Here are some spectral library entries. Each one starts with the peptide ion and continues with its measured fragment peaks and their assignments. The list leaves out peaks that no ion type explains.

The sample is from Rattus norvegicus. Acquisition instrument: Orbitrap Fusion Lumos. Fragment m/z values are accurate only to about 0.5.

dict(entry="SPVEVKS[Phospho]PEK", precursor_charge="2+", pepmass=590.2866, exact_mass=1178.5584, peak_list={
    129.10: (422, "y1-H2O"),
    147.09: (388, "y1"),
    157.08: (755, "a2"),
    185.08: (619, "b2"),
    266.04: (355, "b3-H2O"),
    284.09: (394, "b3"),
    373.13: (628, "y3"),
    413.17: (402, "b4"),
    442.15: (1000, "y4-H3PO4"),
    443.21: (230, "y4-H3PO4 13C"),
    489.23: (147, "y8-H2O++"),
    497.83: (438, "y9-H3PO4++"),
    541.34: (269, "prec-H3PO4++"),
    546.98: (229, "y9++"),
    570.30: (299, "y5-H3PO4"),
    669.37: (311, "y6-H3PO4"),
    670.27: (129, "y6-H3PO4 13C"),
    767.23: (129, "y6"),
    798.38: (460, "y7-H3PO4"),
    799.26: (259, "y7-H3PO4 13C"),
    896.30: (153, "y7"),
    897.35: (382, "y8-H3PO4"),
    995.45: (163, "y8")
})
How sure: 99%